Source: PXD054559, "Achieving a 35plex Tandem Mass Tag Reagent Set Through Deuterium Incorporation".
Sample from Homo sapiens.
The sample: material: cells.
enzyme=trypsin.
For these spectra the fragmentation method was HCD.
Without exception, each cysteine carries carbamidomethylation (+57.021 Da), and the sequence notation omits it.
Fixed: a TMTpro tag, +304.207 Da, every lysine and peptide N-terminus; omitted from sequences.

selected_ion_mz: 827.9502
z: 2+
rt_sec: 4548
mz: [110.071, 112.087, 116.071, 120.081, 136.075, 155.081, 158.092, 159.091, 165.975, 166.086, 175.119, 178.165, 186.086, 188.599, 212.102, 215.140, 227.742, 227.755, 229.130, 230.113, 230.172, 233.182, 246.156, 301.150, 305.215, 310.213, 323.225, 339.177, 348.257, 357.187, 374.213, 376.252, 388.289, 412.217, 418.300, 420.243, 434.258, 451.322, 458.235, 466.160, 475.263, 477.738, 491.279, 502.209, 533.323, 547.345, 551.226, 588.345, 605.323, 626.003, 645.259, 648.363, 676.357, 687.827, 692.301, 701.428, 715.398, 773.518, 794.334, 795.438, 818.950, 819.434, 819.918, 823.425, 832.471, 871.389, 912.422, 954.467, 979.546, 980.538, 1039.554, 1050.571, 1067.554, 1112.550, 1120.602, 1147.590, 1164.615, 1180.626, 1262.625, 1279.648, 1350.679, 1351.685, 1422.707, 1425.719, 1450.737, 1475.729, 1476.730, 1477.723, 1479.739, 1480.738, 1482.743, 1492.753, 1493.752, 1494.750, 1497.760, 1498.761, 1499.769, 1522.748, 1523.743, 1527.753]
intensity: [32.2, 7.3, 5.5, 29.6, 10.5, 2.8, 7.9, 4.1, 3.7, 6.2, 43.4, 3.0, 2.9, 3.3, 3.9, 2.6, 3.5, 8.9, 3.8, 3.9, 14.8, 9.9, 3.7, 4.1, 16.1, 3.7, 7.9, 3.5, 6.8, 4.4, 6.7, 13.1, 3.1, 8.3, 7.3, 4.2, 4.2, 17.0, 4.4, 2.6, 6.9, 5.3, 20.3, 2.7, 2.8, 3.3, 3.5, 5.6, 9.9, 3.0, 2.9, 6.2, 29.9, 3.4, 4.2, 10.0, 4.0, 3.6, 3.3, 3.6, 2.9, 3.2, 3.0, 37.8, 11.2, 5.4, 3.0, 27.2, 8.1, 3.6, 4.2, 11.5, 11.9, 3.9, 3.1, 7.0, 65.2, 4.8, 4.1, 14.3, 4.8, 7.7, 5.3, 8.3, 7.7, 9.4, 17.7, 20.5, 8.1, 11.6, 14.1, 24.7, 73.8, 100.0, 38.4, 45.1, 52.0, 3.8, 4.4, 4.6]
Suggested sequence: ADNAFMLLTQAR 99%
PTMs: only the fixed ones
Formula: C66[13C]7H120N18[15N]2O21S
Calculated mass: 1653.8833 Da
Intensity explained: 39%
Cleavages seen: 11 of 11
Fragment assignments: {"112.087": "immonium R-NH3", "120.081": "immonium F", "158.092": "y1-NH3", "175.119": "y1", "229.130": "y2-NH3", "246.156": "y2", "301.150": "TQA internal", "305.215": "tag ion", "348.257": "a1", "357.187": "y3-NH3", "374.213": "y3", "376.252": "b1", "458.235": "y4-NH3", "475.263": "y4", "491.279": "b2", "588.345": "y5", "605.323": "b3", "648.363": "a4", "676.357": "b4", "701.428": "y6", "818.950": "precursor-H2O^2", "819.434": "precursor-NH3^2", "823.425": "b5", "832.471": "y7", "954.467": "b6", "979.546": "y8", "1039.554": "a7", "1050.571": "y9", "1067.554": "b7", "1147.590": "y10-NH3", "1164.615": "y10", "1180.626": "b8", "1262.625": "y11-NH3", "1279.648": "y11"}